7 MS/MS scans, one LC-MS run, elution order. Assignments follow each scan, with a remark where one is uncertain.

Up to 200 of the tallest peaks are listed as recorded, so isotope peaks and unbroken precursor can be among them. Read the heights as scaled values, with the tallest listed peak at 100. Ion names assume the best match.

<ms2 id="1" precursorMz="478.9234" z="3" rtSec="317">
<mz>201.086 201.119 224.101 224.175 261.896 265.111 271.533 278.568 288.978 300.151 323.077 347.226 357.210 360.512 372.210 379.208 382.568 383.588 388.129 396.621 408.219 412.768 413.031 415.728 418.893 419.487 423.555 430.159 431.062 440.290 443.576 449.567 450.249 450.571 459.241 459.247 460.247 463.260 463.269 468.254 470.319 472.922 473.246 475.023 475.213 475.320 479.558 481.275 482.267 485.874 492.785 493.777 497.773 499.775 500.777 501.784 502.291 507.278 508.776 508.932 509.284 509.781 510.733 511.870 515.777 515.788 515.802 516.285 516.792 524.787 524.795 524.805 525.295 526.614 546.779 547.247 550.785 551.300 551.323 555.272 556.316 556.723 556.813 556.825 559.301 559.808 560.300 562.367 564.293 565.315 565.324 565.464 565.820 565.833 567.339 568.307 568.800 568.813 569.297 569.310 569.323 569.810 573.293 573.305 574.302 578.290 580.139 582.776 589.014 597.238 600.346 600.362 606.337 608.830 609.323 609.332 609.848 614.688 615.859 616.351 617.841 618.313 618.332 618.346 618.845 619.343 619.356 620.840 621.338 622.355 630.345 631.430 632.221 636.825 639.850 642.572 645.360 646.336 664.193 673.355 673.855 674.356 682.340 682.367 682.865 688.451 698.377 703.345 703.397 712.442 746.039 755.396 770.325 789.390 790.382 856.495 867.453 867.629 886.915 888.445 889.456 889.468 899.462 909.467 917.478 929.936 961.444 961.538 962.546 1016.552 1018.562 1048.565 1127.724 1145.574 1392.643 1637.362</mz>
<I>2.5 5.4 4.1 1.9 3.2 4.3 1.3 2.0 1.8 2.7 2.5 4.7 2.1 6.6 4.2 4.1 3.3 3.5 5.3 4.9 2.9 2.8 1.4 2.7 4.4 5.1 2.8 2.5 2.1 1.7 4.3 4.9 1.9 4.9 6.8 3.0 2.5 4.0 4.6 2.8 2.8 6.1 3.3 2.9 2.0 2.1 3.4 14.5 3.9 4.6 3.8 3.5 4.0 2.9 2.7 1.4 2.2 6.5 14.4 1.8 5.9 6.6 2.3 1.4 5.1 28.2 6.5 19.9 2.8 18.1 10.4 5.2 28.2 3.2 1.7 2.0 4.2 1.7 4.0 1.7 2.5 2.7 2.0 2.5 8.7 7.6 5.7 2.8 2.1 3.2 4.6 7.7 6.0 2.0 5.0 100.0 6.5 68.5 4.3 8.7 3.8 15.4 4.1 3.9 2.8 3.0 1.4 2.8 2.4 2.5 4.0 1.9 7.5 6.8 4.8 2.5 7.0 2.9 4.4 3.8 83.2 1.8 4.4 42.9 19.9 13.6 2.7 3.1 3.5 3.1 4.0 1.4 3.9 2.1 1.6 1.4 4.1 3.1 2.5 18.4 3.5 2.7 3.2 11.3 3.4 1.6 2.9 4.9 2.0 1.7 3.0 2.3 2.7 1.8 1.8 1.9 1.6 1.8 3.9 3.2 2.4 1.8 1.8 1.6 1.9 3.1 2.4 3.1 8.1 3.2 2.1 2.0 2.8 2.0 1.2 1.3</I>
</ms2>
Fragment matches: y3 (347.226); y4 (475.320); y6 (688.451); y9 (961.538); y9 2+ (481.275); y10 (1048.565); y10 2+ (524.787); y11 2+ (568.307); y11 3+ (379.208); y12 2+ (617.841); y13 2+ (682.367); b2 (201.086); b3 (300.151); y2-H2O (201.119); y10-H2O 2+ (515.788); y11-H2O 2+ (559.301); y12-H2O 2+ (608.830); y12-NH3 2+ (609.323); y13-H2O 2+ (673.355); prec-H2O 3+ (472.922); prec-NH3 3+ (473.246); internal RGKK (470.319); y10-H2O 2+ iso1 (516.285); y11-H2O 2+ iso1 (559.808); y11 2+ iso1 (568.813); y11 2+ iso2 (569.310); y12-H2O 2+ iso1 (609.332); y12 2+ iso1 (618.346); y12 2+ iso2 (618.845); y12 2+ iso3 (619.343); y13-H2O 2+ iso1 (673.855); y13-H2O 2+ iso2 (674.356); y13 2+ iso1 (682.865)
Interpretation: AEVSSGSERGKKLS, probability 90%
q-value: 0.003; Residues the ladder does not order: G6-E8, R9-G10, K12-S14

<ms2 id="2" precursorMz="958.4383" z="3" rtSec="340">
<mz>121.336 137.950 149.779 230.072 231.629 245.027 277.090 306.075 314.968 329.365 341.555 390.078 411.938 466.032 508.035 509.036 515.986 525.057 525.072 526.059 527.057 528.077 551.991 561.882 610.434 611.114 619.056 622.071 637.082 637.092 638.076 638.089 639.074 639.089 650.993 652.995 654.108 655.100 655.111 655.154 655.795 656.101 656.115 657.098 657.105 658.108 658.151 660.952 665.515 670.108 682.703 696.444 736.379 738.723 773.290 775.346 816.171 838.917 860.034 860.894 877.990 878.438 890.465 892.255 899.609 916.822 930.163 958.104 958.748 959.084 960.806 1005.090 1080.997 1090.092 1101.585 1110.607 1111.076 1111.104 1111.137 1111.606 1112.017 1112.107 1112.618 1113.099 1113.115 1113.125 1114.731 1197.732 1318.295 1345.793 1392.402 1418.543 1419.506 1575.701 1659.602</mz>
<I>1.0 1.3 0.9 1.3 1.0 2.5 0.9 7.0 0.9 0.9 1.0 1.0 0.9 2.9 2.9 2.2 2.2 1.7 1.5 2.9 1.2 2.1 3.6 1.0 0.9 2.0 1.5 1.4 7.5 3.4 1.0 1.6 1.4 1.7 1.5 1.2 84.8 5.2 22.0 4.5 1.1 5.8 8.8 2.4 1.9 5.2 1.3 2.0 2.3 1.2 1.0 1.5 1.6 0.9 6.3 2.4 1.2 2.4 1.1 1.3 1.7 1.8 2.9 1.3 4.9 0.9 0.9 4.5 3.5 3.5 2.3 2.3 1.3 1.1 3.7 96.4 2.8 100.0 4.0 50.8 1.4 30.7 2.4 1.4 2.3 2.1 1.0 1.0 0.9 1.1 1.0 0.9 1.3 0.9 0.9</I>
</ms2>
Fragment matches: -
Interpretation: no peptide assigned

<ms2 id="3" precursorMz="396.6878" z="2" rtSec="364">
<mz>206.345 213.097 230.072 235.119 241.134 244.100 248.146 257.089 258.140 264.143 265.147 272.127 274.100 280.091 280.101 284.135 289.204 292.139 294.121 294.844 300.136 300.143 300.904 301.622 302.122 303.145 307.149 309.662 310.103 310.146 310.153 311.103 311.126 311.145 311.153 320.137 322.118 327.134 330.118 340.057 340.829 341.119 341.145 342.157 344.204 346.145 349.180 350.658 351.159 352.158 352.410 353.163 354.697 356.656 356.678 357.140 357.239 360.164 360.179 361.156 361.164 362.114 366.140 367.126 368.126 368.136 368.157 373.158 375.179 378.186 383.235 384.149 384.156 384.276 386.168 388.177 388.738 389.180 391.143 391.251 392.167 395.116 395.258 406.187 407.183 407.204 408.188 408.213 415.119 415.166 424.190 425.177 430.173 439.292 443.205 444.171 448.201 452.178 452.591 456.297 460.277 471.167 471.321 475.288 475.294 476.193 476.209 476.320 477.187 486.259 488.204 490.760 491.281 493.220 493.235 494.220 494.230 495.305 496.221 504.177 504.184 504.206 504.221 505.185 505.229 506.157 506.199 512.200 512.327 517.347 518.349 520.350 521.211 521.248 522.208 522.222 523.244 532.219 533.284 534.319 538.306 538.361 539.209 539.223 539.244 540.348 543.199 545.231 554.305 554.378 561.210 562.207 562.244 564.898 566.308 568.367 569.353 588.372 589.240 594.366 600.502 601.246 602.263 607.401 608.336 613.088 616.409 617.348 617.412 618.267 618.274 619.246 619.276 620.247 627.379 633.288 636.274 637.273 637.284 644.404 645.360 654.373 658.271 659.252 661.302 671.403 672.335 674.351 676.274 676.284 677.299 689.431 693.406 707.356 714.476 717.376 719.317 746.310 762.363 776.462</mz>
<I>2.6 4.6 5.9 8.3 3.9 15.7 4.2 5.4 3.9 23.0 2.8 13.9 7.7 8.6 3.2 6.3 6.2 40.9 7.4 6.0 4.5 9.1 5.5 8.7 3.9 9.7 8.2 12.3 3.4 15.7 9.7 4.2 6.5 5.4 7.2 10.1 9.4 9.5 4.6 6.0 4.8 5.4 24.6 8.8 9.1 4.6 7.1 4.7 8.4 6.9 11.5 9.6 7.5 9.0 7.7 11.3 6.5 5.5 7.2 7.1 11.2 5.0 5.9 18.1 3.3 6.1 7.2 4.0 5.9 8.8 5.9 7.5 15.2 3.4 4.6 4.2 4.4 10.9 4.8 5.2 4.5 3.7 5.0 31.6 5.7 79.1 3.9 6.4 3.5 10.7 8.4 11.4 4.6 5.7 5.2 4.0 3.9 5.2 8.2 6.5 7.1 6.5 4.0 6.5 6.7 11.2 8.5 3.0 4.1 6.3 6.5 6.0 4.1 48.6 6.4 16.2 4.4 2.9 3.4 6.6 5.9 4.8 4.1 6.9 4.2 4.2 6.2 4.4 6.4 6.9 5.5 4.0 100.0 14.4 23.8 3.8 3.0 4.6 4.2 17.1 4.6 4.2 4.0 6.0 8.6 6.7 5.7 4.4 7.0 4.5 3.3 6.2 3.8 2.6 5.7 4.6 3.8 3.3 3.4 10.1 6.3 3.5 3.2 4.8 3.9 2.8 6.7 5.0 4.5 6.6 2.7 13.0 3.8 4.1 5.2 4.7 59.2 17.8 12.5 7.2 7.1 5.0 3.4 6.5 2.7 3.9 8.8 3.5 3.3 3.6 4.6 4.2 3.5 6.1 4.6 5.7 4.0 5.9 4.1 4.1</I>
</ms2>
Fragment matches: y3 (310.153); y4 (407.204); y5 (521.248); y6 (636.274); b3 (272.127); b4 (386.168); b7 (677.299); y2-H2O (235.119); y3-H2O (292.139); y5-NH3 (504.221); y6-H2O (618.267); y6-NH3 (619.246); b4-H2O (368.157); prec-NH3 2+ (388.177); y6-H2O iso1 (619.276); y6-NH3 iso1 (620.247); y6 iso1 (637.273)
Interpretation: GVDNPGHP, probability 90%
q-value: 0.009; Residues the ladder does not order: G1-V2, G6-H7

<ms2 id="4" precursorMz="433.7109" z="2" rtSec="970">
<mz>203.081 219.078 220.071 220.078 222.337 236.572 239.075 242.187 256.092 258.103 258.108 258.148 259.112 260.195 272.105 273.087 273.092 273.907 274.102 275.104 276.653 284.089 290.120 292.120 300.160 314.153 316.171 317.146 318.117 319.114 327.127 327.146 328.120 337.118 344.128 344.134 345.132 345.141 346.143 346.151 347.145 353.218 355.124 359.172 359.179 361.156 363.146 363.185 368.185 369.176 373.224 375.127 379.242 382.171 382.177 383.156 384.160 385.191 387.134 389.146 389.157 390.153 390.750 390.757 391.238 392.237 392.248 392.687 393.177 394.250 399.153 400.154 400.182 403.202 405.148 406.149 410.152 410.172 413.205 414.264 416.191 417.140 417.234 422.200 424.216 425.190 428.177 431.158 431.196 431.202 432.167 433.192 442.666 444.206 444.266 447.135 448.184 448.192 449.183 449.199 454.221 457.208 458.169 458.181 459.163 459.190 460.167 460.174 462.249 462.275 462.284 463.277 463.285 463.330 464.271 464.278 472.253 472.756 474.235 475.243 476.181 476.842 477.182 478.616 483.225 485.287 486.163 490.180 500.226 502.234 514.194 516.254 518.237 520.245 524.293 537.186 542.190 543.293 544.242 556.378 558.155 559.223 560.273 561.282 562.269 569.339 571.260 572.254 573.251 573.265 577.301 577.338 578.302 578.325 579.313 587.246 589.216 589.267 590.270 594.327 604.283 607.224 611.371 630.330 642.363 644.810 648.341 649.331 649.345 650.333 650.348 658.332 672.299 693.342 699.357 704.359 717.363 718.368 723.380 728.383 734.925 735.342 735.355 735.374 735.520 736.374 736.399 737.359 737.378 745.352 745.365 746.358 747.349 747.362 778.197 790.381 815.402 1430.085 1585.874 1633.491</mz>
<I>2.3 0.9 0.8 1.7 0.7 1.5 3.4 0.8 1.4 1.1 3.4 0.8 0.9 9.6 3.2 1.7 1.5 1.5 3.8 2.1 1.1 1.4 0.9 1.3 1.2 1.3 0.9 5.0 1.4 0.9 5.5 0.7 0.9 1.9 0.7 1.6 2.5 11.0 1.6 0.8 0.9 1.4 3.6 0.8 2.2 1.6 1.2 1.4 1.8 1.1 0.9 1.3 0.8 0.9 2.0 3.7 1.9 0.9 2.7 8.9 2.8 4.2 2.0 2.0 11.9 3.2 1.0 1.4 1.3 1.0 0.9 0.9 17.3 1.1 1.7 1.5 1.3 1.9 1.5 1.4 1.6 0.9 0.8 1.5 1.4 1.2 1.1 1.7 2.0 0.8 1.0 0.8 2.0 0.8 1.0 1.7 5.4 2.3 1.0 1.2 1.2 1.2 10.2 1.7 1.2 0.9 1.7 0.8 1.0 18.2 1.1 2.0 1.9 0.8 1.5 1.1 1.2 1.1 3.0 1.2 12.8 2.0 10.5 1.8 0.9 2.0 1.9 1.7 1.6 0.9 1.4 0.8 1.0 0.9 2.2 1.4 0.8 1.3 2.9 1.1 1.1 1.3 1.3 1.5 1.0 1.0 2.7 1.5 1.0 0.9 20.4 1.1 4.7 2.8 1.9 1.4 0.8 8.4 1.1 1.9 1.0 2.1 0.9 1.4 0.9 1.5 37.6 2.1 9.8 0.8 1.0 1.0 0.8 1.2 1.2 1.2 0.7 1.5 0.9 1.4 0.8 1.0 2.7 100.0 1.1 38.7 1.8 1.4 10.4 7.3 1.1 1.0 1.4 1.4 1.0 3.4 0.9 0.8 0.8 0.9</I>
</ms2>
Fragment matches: y2 (260.195); y3 (391.238); y4 (462.275); y5 (577.301); y6 (648.341); y7 (735.374); y7 2+ (368.185); b2 (219.078); b3 (290.120); b4 (405.148); b5 (476.181); b6 (607.224); y2-H2O (242.187); y4-H2O (444.266); y5-NH3 (560.273); y6-H2O (630.330); y7-H2O (717.363); y7-H2O 2+ (359.179); b3-H2O (272.105); b4-H2O (387.134); b5-H2O (458.169); b6-H2O (589.216); a5 (448.184); prec-NH3 2+ (425.190); internal SAD-H2O (256.092); internal ADA (258.108); internal SAD (274.102); internal AML (316.171); internal SADA (345.141); internal DAML (431.196); internal ADA iso1 (259.112); internal SADA iso1 (346.143); internal SADA iso2 (347.145); y4 iso1 (463.277); y5 iso1 (578.302); y6 iso1 (649.345); y6 iso2 (650.348); y7 iso1 (736.374); y7 iso2 (737.378)
Interpretation: MSADAMLK, probability 90%
Residues the ladder does not order: L7-K8

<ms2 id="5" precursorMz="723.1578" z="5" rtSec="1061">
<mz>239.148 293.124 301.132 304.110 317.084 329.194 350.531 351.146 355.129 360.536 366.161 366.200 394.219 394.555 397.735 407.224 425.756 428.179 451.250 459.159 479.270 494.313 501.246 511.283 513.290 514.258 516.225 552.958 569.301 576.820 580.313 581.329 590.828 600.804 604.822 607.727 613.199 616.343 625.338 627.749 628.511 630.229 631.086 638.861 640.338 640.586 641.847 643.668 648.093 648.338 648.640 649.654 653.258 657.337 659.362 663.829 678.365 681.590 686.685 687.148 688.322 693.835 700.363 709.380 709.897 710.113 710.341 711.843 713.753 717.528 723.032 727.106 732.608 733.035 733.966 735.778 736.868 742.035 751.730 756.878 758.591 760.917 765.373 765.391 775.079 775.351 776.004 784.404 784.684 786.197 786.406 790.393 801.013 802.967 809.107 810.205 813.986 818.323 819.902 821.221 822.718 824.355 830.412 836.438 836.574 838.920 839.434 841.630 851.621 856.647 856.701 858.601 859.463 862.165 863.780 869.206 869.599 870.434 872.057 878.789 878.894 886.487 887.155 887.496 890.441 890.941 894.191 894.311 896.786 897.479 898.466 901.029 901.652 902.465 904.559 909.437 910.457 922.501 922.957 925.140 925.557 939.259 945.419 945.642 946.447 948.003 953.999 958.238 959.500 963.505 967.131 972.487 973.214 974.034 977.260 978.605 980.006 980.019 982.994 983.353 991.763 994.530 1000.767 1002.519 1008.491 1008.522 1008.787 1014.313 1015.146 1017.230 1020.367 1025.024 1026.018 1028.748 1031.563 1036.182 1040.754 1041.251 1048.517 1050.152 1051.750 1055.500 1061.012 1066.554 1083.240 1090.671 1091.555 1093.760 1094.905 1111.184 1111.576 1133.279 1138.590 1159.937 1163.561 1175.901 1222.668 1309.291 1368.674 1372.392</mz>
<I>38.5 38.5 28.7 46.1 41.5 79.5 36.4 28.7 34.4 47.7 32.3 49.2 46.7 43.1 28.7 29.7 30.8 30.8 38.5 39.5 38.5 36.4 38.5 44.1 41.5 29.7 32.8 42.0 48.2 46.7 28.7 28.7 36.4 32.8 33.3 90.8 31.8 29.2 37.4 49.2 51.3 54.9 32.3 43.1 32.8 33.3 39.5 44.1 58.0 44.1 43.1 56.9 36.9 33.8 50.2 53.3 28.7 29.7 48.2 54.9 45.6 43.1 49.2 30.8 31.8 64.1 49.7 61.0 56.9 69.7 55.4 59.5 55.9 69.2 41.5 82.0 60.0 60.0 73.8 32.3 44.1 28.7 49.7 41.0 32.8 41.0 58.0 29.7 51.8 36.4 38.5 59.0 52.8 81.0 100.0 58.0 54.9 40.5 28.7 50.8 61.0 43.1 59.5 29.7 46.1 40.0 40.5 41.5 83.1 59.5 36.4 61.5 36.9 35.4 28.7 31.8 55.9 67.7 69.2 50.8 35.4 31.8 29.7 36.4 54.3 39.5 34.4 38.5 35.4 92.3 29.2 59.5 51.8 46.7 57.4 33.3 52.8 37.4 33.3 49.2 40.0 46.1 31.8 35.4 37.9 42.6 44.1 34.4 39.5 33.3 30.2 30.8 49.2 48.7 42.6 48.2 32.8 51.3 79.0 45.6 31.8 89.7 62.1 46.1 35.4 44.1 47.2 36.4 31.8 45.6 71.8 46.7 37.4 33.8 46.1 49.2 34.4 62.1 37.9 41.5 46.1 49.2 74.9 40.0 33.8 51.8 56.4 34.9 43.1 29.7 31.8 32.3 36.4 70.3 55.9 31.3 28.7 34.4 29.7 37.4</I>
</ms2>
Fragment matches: -
Interpretation: none found

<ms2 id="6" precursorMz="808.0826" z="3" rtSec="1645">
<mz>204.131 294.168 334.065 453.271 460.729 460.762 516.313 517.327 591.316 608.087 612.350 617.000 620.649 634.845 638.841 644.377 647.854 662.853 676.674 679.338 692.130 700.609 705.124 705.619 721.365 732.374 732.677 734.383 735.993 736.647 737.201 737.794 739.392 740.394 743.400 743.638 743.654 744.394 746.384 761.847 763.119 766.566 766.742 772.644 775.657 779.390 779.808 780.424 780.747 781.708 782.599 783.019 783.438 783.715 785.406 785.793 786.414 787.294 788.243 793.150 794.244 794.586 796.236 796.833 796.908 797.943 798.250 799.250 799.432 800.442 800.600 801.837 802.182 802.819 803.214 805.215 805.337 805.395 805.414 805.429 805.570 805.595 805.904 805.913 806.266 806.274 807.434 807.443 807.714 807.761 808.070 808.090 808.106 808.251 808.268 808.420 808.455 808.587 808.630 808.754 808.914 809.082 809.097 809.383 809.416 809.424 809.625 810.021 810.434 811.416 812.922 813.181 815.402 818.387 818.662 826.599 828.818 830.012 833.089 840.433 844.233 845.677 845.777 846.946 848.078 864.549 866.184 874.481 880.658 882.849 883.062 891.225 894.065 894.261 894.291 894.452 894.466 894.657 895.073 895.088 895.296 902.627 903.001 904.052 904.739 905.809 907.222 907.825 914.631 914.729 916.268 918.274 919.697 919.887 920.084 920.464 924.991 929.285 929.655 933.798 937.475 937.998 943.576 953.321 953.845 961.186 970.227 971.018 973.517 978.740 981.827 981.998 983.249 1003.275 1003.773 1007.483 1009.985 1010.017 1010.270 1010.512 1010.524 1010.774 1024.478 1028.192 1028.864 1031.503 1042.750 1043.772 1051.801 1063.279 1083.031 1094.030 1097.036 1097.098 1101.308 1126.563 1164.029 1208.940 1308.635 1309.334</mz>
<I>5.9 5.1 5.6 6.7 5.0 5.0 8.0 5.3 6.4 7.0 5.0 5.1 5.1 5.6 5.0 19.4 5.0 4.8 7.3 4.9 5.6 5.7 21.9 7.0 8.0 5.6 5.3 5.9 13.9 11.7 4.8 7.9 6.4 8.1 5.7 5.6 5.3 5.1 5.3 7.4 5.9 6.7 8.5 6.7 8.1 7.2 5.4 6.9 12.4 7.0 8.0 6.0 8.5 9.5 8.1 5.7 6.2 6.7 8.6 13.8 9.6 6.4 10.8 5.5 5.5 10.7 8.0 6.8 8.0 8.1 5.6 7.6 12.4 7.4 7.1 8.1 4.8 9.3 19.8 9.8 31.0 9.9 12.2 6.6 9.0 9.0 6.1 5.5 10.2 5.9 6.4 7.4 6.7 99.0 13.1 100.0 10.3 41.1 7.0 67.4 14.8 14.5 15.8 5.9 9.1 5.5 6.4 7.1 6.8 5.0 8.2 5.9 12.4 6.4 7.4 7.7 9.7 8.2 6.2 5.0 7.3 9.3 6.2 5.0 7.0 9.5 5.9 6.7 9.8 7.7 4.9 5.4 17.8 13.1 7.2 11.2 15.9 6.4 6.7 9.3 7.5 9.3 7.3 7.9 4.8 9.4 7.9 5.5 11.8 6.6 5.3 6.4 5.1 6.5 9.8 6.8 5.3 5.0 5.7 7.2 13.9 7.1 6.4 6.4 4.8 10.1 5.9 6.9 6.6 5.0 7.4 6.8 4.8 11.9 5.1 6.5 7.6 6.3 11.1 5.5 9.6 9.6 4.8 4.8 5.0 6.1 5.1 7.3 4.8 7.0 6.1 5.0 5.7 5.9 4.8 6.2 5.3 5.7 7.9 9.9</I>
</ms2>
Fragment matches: -
Interpretation: unassigned

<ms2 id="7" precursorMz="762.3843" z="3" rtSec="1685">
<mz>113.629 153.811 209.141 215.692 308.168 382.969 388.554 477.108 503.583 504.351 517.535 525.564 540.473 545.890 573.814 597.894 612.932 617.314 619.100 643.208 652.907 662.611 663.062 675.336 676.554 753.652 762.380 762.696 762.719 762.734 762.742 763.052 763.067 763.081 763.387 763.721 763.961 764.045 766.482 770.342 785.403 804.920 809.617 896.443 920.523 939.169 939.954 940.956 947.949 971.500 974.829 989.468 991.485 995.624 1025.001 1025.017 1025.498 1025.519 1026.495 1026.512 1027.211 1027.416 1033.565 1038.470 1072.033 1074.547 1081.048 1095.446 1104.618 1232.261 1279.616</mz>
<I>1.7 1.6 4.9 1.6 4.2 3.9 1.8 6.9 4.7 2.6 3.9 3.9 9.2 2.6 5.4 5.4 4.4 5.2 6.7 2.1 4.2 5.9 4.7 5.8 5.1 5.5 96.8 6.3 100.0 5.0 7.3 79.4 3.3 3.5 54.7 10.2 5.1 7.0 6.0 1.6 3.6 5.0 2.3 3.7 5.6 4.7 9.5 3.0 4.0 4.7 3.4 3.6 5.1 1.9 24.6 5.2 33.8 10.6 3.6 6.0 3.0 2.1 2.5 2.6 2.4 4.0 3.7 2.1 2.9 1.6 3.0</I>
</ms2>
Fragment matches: y8 (1033.565); y9 2+ (573.814); y16 2+ (896.443); y17 2+ (939.954); y18 2+ (989.468); y19 2+ (1025.001); y20 2+ (1074.547); b3 (308.168); b18-NH3 2+ (947.949); a2 (209.141); prec 3+ (762.380); prec 3+ iso1 (762.719); prec 3+ iso2 (763.052); prec 3+ iso3 (763.387); y19 2+ iso1 (1025.498)
Interpretation: HVAVSSGSGQNDLERMSRILE, probability 90%
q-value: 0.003; Residues the ladder does not order: S6-D12, E14-E21

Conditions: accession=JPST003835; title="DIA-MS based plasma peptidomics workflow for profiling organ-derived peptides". The sample derives from Mus musculus. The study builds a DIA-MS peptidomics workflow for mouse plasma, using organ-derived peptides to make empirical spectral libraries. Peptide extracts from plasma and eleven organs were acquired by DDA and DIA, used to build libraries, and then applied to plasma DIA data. The sample: material: muscle; extract: endogenous peptide extract. Keep in mind that nobody digested this sample with a protease before measuring it. Instrument used: timsTOF HT.